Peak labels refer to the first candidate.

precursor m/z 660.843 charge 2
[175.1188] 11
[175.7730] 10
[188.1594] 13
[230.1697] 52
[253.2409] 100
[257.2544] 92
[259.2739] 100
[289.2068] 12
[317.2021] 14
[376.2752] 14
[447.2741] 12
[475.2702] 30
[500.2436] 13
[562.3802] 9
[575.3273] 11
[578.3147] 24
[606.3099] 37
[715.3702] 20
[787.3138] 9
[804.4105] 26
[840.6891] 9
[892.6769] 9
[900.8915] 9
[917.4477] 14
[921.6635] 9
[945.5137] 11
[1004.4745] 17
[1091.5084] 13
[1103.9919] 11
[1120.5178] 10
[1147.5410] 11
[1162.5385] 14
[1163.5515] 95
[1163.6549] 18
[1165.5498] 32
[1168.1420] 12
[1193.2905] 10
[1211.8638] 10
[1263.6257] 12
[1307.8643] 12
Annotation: 175.1188 [y1]; 715.3702 [y7]; 917.4477 [y9]; 1004.4745 [y10]; 317.2021 [b1]; 475.2702 [b3]; 606.3099 [b4]; 804.4105 [b6]; 500.2436 [y5-NH3]; 289.2068 [a1]; 447.2741 [a3]; 578.3147 [a4]; 230.1697 [cleaved tag]
Peptide call: (tmt)-SSAMPTPSTGR
Reliability: 0.99
Elemental formula: C51[13C]4H94N15[15N]O19S
Explained intensity: 30%
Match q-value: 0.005
Organism: Mytilus galloprovincialis

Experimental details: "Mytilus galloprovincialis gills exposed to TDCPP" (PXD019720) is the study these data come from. This sample is of Mytilus galloprovincialis origin. Experimental condition: run type: fraction series; material: gills; mixed conditions: control, solvent control (acetone) and TDCPP 10 µg/L at 7 and 28 days; extract: high pH reversed-phase peptide fraction; fraction: fraction 5. The proteins underwent trypsin digestion. The data come from LTQ Orbitrap Elite.